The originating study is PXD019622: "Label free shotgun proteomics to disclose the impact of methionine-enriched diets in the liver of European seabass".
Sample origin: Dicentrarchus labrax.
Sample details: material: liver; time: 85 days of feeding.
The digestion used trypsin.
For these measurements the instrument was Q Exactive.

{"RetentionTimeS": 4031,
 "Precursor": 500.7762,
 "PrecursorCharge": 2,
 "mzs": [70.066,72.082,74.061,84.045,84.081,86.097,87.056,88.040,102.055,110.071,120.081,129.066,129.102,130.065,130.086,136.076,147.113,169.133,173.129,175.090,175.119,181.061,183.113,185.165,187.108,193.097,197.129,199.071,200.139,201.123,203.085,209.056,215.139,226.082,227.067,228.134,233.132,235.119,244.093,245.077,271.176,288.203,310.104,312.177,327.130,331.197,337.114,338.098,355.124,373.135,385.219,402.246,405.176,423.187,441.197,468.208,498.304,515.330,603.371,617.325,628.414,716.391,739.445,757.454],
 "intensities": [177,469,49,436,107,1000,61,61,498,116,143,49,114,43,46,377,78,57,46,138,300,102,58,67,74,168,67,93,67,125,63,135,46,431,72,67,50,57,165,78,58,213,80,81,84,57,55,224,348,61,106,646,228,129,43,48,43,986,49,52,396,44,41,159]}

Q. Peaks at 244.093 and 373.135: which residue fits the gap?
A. Observed difference: 129.042. Matching residue: glutamate (E). Residue mass: 129.043.

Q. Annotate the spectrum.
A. y1 +R (175.12), y2 +L (288.20), y3 +N (402.25), y4 +L (515.33), y5 +L (628.41), y6 +E (757.45), b2 +EN (244.09), b3 +E (373.14), y2-NH3 (271.18), y3-NH3 (385.22), y4-NH3 (498.30), y6-H2O (739.45), b2-H2O (226.08), b2-NH3 (227.07), b3-H2O (355.12), b4-H2O (468.21), a1 (102.06), internal LN-CO (200.14), internal LN (228.13), imm E-H2O (84.05), imm L/I (86.10), imm N (87.06)

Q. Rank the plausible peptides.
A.
#1 ENELLNLR (confidence 0.99)

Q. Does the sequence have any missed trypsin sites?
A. No site was missed.

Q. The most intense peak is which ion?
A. Assignment for m/z 86.097: imm L/I, i.e. the immonium ion of leucine or isoleucine.

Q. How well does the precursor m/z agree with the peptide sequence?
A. Since the calculated m/z is 500.7747, the error works out to +2.9 ppm.

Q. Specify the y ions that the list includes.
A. y1, y2, y3, y4, y5 and y6.